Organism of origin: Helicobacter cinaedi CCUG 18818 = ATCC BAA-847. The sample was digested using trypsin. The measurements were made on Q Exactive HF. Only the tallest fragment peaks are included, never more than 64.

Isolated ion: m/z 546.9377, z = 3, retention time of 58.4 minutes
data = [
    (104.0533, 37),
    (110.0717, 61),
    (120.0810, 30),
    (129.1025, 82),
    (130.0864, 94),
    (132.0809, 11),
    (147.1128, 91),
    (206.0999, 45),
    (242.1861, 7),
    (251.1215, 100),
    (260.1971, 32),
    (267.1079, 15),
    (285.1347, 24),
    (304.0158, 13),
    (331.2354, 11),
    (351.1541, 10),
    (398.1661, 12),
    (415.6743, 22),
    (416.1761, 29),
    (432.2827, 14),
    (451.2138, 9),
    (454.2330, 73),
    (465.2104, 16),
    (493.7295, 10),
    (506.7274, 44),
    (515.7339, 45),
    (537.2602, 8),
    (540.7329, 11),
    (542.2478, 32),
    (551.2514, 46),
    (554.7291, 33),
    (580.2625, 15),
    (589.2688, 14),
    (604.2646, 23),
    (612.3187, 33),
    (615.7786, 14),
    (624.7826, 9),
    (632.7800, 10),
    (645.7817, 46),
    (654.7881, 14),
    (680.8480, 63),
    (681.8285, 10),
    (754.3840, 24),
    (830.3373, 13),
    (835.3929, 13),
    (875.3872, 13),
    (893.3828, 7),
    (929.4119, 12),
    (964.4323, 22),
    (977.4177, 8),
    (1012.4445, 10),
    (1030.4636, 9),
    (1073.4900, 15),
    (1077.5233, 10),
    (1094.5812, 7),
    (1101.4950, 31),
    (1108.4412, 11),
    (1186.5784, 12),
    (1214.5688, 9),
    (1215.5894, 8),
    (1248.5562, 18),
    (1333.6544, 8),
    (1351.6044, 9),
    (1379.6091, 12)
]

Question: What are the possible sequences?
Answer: MFHEYRDEVTALK, 99%

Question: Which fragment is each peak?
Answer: 147.1128 = y1 | 260.1971 = y2 | 331.2354 = y3 | 432.2827 = y4 | 1094.5812 = y9 | 612.3187 = y10²⁺ | 680.8480 = y11²⁺ | 454.2330 = y11³⁺ | 754.3840 = y12²⁺ | 416.1761 = b3 | 554.7291 = b8²⁺ | 604.2646 = b9²⁺ | 654.7881 = b10²⁺ | 1379.6091 = b11 | 129.1025 = y1-H2O | 130.0864 = y1-NH3 | 242.1861 = y2-H2O | 398.1661 = b3-H2O | 645.7817 = b10-H2O²⁺ | 251.1215 = a2 | 1351.6044 = a11 | 267.1079 = HE internal | 285.1347 = FH internal | 104.0533 = Imm-M | 110.0717 = Imm-H | 120.0810 = Imm-F